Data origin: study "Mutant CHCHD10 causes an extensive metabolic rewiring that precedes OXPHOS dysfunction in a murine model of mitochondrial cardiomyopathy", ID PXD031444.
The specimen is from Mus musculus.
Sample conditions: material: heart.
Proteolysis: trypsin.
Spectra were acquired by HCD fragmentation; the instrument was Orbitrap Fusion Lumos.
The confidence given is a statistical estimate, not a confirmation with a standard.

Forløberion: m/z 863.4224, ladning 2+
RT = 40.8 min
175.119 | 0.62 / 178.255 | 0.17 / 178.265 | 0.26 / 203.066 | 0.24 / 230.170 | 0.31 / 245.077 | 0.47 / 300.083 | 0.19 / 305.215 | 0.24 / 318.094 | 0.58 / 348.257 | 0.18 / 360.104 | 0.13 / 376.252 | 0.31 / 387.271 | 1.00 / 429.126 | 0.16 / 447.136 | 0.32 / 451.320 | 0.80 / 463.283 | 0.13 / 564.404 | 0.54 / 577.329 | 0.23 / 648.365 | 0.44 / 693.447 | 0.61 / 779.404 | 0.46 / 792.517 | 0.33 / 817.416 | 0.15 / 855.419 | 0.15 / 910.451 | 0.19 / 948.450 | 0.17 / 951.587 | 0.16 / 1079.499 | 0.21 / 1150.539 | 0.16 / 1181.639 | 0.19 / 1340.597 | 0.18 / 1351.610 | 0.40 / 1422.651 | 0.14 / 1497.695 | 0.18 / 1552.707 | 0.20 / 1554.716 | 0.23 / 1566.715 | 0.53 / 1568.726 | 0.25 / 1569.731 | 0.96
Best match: SDDEVDDSAVELK[+304.2071] (99%)
Molecular formula: C65[13C]7H117N15[15N]2O31
Calculated mass: 1724.8277 Da
Error: +1.5 ppm
Share of listed intensity explained: 31%
Source protein: Collagen alpha-3(VI) chain (Col6a3, E9PWQ3)
Protein's organism: Mus musculus
Stretches of unproven order: S1-D2, V5-A9
What each peak is: b2 (203.066), b3-H2O (300.083), intact tag (305.215), b3 (318.094), DDE internal (360.104), b4-H2O (429.126), b4 (447.136), y1 (451.320), y2 (564.404), y3 (693.447), y4 (792.517)